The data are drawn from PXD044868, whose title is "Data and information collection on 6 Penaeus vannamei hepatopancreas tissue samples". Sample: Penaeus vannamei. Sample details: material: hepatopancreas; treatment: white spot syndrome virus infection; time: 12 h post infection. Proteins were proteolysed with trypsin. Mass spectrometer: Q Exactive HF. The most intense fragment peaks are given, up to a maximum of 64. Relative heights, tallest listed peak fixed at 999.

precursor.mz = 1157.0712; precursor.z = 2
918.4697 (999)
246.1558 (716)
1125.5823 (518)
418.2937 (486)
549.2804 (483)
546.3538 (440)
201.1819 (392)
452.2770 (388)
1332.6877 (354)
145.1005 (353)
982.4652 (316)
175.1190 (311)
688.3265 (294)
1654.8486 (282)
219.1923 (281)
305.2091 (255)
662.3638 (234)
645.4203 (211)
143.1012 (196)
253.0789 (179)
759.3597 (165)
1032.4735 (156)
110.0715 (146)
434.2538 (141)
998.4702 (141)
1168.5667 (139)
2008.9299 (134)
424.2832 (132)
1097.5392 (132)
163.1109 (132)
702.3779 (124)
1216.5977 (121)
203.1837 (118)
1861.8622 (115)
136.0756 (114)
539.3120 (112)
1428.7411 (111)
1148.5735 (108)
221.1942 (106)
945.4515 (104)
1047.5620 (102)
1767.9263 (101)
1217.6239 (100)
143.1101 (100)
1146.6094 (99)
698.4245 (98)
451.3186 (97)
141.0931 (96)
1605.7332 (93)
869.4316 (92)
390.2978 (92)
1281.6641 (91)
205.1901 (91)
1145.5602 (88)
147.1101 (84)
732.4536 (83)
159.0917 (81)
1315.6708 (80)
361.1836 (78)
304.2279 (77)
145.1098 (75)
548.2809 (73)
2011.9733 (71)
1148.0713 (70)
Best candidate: (itraq8)-FSSGGEEVALSWAPTEDAR [high]
Mods: an iTRAQ 8-plex tag on the N-terminus | Calculated monoisotopic mass: 2312.1228 Da | Explained intensity: 30% | Protein: Uncharacterized protein (C7M84_002116, A0A423TRU4) | Residues: 590-608 | Neutral mass: 2312.128 Da | Residues the ladder does not order: S3-E6, P14-E16
Peaks accounted for:
246.1558	y2
452.2770	b1
175.1190	y1
688.3265	y6
759.3597	y7
1032.4735	y9
998.4702	b7
1168.5667	b9
424.2832	a1
1097.5392	b8
1216.5977	y11
1861.8622	y18
539.3120	b2
1148.5735	parent-18^2 M+1
945.4515	y8
869.4316	b6
1281.6641	b10
1145.5602	y10
159.0917	immonium W
1315.6708	y12
361.1836	y3
1148.0713	parent-18^2